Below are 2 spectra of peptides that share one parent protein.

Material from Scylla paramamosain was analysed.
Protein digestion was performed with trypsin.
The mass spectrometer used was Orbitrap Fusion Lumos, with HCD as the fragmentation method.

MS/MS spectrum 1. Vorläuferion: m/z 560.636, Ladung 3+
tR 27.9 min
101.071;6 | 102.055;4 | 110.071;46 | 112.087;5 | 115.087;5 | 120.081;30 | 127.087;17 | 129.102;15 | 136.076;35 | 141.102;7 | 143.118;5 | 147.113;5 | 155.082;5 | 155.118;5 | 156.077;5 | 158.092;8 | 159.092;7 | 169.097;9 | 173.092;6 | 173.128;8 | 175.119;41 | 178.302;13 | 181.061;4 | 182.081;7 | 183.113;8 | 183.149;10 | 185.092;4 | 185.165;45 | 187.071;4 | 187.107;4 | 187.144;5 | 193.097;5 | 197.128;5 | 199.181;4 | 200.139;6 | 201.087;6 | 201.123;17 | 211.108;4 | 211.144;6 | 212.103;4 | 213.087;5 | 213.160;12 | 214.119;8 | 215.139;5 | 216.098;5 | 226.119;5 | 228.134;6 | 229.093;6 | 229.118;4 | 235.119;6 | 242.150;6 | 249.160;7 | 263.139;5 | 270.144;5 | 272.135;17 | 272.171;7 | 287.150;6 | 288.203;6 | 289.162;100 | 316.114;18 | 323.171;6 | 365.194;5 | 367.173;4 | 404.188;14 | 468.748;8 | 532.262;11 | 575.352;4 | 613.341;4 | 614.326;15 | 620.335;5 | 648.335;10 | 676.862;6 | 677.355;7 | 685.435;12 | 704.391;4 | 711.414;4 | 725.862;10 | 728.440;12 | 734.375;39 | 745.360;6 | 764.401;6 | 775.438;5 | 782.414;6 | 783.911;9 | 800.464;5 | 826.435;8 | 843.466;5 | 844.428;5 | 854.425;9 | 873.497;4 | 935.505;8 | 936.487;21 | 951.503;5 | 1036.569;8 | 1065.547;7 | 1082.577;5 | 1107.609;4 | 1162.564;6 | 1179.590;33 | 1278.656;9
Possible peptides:
- IVNNFRPPQPLN(deam)NR (99%)
Identified fragments: 101.071 immonium Q, 112.087 immonium R-NH3, 120.081 immonium F, 158.092 y1-NH3, 175.119 y1, 185.165 a2, 213.160 b2, 272.135 y2-NH3, 289.162 y2, 323.171 int PPQ, 404.188 y3, 468.748 y8++, 532.262 int NNFR, 614.326 y5, 620.335 y10++, 648.335 int PPQPLN(deam), 677.355 y11++, 725.862 y12-NH3++, 734.375 y12++, 783.911 y13++, 936.487 y8

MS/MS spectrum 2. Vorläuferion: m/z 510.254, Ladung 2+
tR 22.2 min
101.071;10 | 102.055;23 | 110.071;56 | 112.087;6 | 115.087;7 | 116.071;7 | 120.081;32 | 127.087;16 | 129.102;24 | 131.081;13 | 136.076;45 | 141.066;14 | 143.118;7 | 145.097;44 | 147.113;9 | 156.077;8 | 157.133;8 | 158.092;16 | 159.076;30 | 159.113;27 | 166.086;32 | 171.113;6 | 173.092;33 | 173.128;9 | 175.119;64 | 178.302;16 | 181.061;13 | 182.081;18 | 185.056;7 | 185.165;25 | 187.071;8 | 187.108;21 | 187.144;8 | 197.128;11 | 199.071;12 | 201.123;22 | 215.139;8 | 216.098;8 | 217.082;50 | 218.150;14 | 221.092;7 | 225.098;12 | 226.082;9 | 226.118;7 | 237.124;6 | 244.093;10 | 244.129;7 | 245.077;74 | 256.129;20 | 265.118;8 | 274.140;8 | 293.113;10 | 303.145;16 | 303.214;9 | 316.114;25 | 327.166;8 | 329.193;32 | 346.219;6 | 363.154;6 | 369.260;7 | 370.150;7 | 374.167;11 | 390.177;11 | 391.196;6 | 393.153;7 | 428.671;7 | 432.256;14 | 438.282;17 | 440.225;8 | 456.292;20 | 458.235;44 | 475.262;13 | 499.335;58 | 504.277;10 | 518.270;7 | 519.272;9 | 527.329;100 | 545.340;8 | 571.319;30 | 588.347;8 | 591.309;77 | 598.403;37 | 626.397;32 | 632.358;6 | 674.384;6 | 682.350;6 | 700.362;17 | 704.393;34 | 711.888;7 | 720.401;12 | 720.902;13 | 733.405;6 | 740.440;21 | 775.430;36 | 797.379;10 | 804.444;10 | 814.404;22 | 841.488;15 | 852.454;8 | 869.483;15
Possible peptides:
- DEAISISER (99%)
Identified fragments: 102.055 immonium E, 112.087 immonium R-NH3, 158.092 y1-NH3, 175.119 y1, 217.082 a2, 244.129 y4-NH3++, 245.077 b2, 316.114 b3, 374.167 y3-NH3, 391.196 y3, 504.277 y4, 591.309 y5, 704.393 y6, 775.430 y7

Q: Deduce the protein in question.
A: Carbonic anhydrase (O3P69_014274, A0AAW0TB33).

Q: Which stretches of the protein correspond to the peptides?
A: DEAISISER (236-244), IVNNFRPPQPLNNR (260-273).

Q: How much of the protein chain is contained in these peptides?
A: 23 out of 308 residues (7%).